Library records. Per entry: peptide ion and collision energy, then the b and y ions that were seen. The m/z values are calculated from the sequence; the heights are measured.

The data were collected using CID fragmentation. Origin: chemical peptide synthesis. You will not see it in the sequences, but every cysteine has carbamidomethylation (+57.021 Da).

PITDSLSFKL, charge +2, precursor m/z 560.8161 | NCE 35
"211.14","12" "b2"
"260.20","7" "y2"
"312.19","4" "b3"
"347.71","1" "y6(2+)"
"405.22","1" "y7(2+)"
"407.27","3" "y3"
"427.22","21" "b4"
"494.30","10" "y4"
"495.27","51" "b9(2+)"
"514.25","5" "b5"
"607.38","4" "y5"
"627.33","7" "b6"
"694.41","14" "y6"
"714.37","1" "b7"
"809.44","12" "y7"
"861.44","7" "b8"
"910.49","100" "y8"
"989.53","6" "b9"
"1023.57","10" "y9"

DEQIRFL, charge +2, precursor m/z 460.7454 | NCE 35
"132.10","3" "y1"
"245.08","67" "b2"
"279.17","41" "y2"
"321.66","2" "b5(2+)"
"338.71","35" "y5(2+)"
"373.14","53" "b3"
"395.20","25" "b6(2+)"
"403.23","9" "y6(2+)"
"435.27","93" "y3"
"486.22","36" "b4"
"548.36","84" "y4"
"642.32","50" "b5"
"676.41","100" "y5"
"789.39","35" "b6"

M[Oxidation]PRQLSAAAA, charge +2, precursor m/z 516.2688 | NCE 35
"161.09","2" "y2"
"400.71","5" "b7(2+)"
"401.20","2" "b3"
"436.23","26" "b8(2+)"
"471.74","100" "b9(2+)"
"503.28","2" "y6"
"529.26","3" "b4"
"642.34","2" "b5"
"800.41","4" "b7"
"871.45","7" "b8"

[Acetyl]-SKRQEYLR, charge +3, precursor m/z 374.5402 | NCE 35
"129.58","16" "b2(2+)"
"175.12","21" "y1"
"207.63","9" "b3(2+)"
"226.14","5" "y3(2+)"
"258.14","3" "b2"
"271.66","9" "b4(2+)"
"288.20","48" "y2"
"290.66","2" "y4(2+)"
"336.18","16" "b5(2+)"
"354.69","43" "y5(2+)"
"414.25","9" "b3"
"417.71","7" "b6(2+)"
"432.74","100" "y6(2+)"
"451.27","88" "y3"
"474.25","6" "b7(2+)"
"496.79","94" "y7(2+)"
"542.30","7" "b4"
"580.31","19" "y4"
"671.35","3" "b5"
"708.37","6" "y5"

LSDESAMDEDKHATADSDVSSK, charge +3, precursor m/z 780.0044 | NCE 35
"268.14","2" "y5(2+)"
"311.66","5" "y6(2+)"
"316.15","5" "b3"
"321.18","12" "y3"
"369.17","7" "y7(2+)"
"404.69","9" "y8(2+)"
"420.25","47" "y4"
"445.19","16" "b4"
"455.21","14" "y9(2+)"
"490.73","7" "y10(2+)"
"532.22","7" "b5"
"535.27","5" "y5"
"559.26","26" "y11(2+)"
"603.26","9" "b6"
"611.25","2" "b11(2+)"
"622.30","33" "y6"
"623.31","58" "y12(2+)"
"679.78","42" "b12(2+)"
"680.82","74" "y13(2+)"
"715.30","100" "b13(2+)"
"734.30","37" "b7"
"737.33","44" "y7"
"745.34","37" "y14(2+)"
"765.82","35" "b14(2+)"
"801.34","12" "b15(2+)"
"802.86","42" "y15(2+)"
"808.37","35" "y8"
"849.33","21" "b8"
"858.85","35" "b16(2+)"
"868.38","60" "y16(2+)"
"902.37","2" "b17(2+)"
"903.89","40" "y17(2+)"
"909.42","81" "y9"
"947.41","93" "y18(2+)"
"959.88","77" "b18(2+)"
"978.37","9" "b9"
"980.45","56" "y10"
"1009.42","7" "b19(2+)"
"1011.93","35" "y19(2+)"
"1052.93","14" "b20(2+)"
"1069.44","70" "y20(2+)"
"1093.40","14" "b10"
"1096.45","9" "b21(2+)"
"1112.96","23" "y21(2+)"
"1117.51","21" "y11"
"1221.49","9" "b11"
"1245.61","2" "y12"

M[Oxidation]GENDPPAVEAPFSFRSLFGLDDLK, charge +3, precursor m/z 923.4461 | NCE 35
"334.11","2" "b3"
"448.15","1" "b4"
"563.18","12" "b5"
"660.36","1" "y6"
"699.37","1" "y12(2+)"
"821.44","6" "y14(2+)"
"828.32","1" "b8"
"856.95","9" "y15(2+)"
"881.40","2" "b16(2+)"
"971.01","5" "y17(2+)"
"1006.53","2" "y18(2+)"
"1007.54","2" "y9"
"1055.05","11" "y19(2+)"
"1056.43","6" "b10"
"1103.58","100" "y20(2+)"
"1127.47","1" "b11"
"1161.09","8" "y21(2+)"
"1218.12","9" "y22(2+)"
"1255.07","1" "b23(2+)"
"1282.64","2" "y23(2+)"
"1311.61","2" "b24(2+)"

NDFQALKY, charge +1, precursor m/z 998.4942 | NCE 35
"310.18","5" "y2"
"377.15","22" "b3"
"423.26","9" "y3"
"494.30","15" "y4"
"505.20","11" "b4"
"576.24","100" "b5"
"622.36","8" "y5"
"689.33","91" "b6"
"769.42","99" "y6"
"817.42","38" "b7"
"884.45","6" "y7"